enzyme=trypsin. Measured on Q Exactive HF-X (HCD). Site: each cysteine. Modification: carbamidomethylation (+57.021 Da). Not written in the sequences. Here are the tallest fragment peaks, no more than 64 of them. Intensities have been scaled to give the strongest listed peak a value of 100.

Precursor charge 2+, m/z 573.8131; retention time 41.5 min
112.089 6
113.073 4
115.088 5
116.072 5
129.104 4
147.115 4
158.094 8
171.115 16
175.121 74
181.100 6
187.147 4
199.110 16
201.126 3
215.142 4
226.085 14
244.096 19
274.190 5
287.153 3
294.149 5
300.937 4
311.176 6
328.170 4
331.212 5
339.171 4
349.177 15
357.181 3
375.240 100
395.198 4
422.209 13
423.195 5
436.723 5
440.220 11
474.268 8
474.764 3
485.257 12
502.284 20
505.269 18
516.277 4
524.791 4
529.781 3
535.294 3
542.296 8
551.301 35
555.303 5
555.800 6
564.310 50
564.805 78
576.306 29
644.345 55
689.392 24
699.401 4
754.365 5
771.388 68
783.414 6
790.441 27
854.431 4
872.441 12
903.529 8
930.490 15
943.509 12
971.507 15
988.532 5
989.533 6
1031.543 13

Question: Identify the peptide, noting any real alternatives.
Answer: ENLTLAGVSDK
Conf.: high, 99%

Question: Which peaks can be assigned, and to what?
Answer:
129.10 y(1)-H2O+
147.12 y(1)+
226.09 b(2)-H2O+
244.10 b(2)+
339.17 b(3)-H2O+
349.18 y(3)+
357.18 b(3)+
440.22 b(4)-H2O+
505.27 y(5)+
564.81 p-H2O++
576.31 y(6)+
689.39 y(7)+
790.44 y(8)+
903.53 y(9)+

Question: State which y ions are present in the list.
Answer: y1, y3, y5, y6, y7, y8 and y9.

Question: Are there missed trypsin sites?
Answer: It has none.

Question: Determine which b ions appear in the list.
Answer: b2 and b3.